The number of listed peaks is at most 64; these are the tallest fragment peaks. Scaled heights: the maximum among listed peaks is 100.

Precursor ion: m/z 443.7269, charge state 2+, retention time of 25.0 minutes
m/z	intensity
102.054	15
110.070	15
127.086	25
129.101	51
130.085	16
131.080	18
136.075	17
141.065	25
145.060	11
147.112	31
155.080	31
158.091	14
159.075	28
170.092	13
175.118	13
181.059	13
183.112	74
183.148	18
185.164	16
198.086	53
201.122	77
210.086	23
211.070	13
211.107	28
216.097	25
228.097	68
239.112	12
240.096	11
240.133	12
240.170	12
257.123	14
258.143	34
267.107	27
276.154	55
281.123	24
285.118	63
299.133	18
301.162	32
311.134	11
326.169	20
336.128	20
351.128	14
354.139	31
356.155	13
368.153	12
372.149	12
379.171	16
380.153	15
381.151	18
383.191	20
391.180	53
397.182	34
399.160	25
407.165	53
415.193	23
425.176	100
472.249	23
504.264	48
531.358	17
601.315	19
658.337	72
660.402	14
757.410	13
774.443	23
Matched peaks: y1 (147.112), y2 (276.154), y3 (391.180), y4 (504.264), y5 (601.315), y5^2 (301.162), y6 (658.337), y7 (757.410), b4 (383.191), y1-H2O (129.101), y1-NH3 (130.085), b2-H2O (211.107), a1 (102.054), a2 (201.122), a3 (258.143), internal PID (326.169)
Assignment: EVGPIDEK 0.99
Chemical formula: C38H63N9O15
Precursor error: -5.8 ppm
Matched intensity: 33%
Protein's organism: Flavobacterium johnsoniae

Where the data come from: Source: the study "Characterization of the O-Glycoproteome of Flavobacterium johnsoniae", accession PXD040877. Derived from Flavobacterium johnsoniae UW101. The proteins were cleaved with trypsin. The mass spectrometer used for acquisition was Orbitrap Fusion Lumos.